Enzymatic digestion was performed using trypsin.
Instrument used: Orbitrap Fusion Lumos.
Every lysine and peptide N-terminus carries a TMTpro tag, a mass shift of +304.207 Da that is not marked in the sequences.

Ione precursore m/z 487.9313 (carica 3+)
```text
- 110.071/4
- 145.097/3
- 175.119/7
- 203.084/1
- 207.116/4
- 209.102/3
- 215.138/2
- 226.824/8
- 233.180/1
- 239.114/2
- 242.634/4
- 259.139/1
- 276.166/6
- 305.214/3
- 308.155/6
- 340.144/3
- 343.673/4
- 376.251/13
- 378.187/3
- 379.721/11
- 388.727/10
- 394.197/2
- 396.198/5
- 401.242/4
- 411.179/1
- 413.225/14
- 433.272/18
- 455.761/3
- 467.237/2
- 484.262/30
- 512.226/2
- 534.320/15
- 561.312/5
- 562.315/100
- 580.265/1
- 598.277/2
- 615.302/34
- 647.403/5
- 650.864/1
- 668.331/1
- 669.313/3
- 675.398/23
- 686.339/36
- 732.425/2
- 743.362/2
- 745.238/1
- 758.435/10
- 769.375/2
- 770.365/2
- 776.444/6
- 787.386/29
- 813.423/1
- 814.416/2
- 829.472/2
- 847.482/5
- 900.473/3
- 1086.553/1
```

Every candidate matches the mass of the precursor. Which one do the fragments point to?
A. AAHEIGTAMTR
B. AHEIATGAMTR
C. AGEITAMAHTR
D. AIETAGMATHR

Option C: AGEITAMAHTR. The b and y ion matches total 4 for A, 4 for B, 19 for C and 11 for D.

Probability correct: 99%
Peak identities:
  110.071 Imm-H
  175.119 y1
  203.084 internal AM
  207.116 y3^2
  209.102 internal AH
  215.138 internal IT
  239.114 internal HT
  242.634 y4^2
  259.139 y2-NH3
  276.166 y2
  305.214 tag ion
  308.155 y5^2
  340.144 internal MAH
  343.673 y6^2
  376.251 b1
  394.197 y7^2
  396.198 y3-NH3
  411.179 internal AMAH
  413.225 y3
  433.272 b2
  467.237 y4-NH3
  484.262 y4
  534.320 a3
  562.315 b3
  598.277 y5-NH3
  615.302 y5
  647.403 a4
  668.331 y6-H2O
  669.313 y6-NH3
  675.398 b4
  686.339 y6
  758.435 b5-H2O
  769.375 y7-H2O
  770.365 y7-NH3
  776.444 b5
  787.386 y7
  829.472 b6-H2O
  847.482 b6
  900.473 y8